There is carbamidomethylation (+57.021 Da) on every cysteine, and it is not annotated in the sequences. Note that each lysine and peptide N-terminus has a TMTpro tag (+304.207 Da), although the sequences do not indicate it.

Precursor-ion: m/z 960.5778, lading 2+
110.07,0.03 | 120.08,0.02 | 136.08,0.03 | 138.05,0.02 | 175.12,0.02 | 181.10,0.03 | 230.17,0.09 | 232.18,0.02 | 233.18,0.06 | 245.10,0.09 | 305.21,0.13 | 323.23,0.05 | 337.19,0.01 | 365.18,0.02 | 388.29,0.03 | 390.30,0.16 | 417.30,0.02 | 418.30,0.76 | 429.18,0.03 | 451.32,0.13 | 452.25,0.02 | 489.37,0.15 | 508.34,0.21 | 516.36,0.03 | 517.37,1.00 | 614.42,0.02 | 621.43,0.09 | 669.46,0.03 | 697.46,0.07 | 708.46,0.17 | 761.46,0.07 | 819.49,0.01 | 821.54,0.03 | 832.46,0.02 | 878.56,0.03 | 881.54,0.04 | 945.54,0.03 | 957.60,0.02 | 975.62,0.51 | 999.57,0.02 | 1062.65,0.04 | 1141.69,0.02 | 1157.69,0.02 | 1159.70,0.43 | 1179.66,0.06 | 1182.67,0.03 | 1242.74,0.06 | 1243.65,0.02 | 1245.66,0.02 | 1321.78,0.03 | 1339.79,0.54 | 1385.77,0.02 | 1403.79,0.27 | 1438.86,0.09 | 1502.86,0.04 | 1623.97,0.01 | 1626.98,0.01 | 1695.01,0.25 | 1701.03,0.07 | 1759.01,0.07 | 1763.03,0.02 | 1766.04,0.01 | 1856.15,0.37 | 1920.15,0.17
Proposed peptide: LVPM[+15.9949]PSPGLSLGK 98%
Elemental formula: C75[13C]14H152N16[15N]4O23S
Theoretical neutral mass: 1919.1411 Da
Error: -0.0 ppm
Share of listed intensity explained: 78%
Backbone bonds with an ion: 12 of 12
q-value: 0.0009
Source protein: Short-chain specific acyl-CoA dehydrogenase, mitochondrial (ACADS, A0A9F5IRZ8)
Position in protein: 180-192
Termini: one end was not made by the enzyme
Stretches of unproven order: none
Ions assigned: y1 451.32, y2 508.34, y3 621.43, y4 708.46, y5 821.54, y6 878.56, y7 975.62, y8 1062.65, y9 1159.70, y11 1403.79, y12 1502.86, b1 418.30, b2 517.37, b3 614.42, b4 761.46, b6 945.54, y7-H2O 957.60, y9-H2O 1141.69, y10-CH4SO 1242.74, y11-CH4SO 1339.79, y11-H2O 1385.77, y12-CH4SO 1438.86, b4-CH4SO 697.46, b6-CH4SO 881.54, a1 390.30, a2 489.37, p 1920.15, internal PM[+15.9949] 245.10, internal PM[+15.9949]PS 429.18, internal PSPGL 452.25, intact tag 305.21

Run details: Sample organism: Python bivittatus. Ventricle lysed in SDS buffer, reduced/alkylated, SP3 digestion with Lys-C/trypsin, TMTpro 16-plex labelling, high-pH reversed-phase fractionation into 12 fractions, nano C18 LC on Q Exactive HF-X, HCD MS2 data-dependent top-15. Sample conditions: material: heart ventricle tissue; mixed: pooled feeding timepoints (TMT multiplex). Proteins were digested with trypsin. The instrument was Q Exactive HF-X. These are deconvoluted peaks, so an ion of higher charge, the precursor included, can appear at its 1+ m/z.